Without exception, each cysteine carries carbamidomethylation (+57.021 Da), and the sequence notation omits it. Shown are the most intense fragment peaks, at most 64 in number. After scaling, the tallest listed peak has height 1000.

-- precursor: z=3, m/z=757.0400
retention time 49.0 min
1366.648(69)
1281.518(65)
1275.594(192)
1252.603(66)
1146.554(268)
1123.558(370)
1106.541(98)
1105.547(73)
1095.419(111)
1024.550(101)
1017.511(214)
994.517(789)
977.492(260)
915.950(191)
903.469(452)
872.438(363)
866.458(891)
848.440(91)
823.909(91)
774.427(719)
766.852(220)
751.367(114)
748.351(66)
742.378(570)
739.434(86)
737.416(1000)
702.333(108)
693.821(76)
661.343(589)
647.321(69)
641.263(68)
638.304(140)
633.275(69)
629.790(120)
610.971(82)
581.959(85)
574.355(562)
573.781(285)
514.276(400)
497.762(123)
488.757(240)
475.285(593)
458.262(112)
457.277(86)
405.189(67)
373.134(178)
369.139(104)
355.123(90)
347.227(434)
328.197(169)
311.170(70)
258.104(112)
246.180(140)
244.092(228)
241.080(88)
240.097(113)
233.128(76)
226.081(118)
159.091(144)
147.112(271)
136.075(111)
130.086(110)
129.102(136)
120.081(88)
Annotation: [(737.416, "y6"), (866.458, "y7"), (994.517, "y8"), (774.427, "b6"), (475.285, "y4"), (661.343, "b5"), (574.355, "y5"), (903.469, "b7"), (347.227, "y3"), (514.276, "b4"), (1123.558, "y9"), (573.781, "b9^2"), (147.112, "y1"), (1146.554, "b9"), (977.492, "y8-17"), (488.757, "y8-18^2"), (244.092, "internal-EN"), (766.852, "b12^2"), (1017.511, "b8"), (1275.594, "b10"), (373.134, "internal-ENE"), (328.197, "b3"), (159.091, "imm W"), (246.180, "y2"), (638.304, "b10^2"), (129.102, "y1-18"), (497.762, "y8^2"), (629.790, "b10-17^2"), (226.081, "internal-EN-18"), (751.367, "prec-17^3"), (458.262, "y4-17"), (136.075, "imm Y"), (130.086, "y1-17"), (702.333, "b11^2"), (1106.541, "y9-17"), (355.123, "internal-ENE-18"), (120.081, "b2-18^2"), (457.277, "y4-18"), (693.821, "b11-17^2"), (1105.547, "y9-18"), (311.170, "b3-17"), (1366.648, "y11"), (405.189, "internal-AWF"), (1252.603, "y10"), (748.351, "y12^2")]
Call: KQAWFIENEEQEYVQTVK, high
PTMs: none; Elemental formula: C103H153N25O33; Explained intensity: 82%; Bonds covered: 15 of 17; Protein: Annexin A1 (ANXA1, P04083); Residues: 9-26; Observed mass: 2268.098 Da; Order not shown by the fragments: K1-A3

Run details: The sample under study is from Homo sapiens. The fragmentation method was HCD.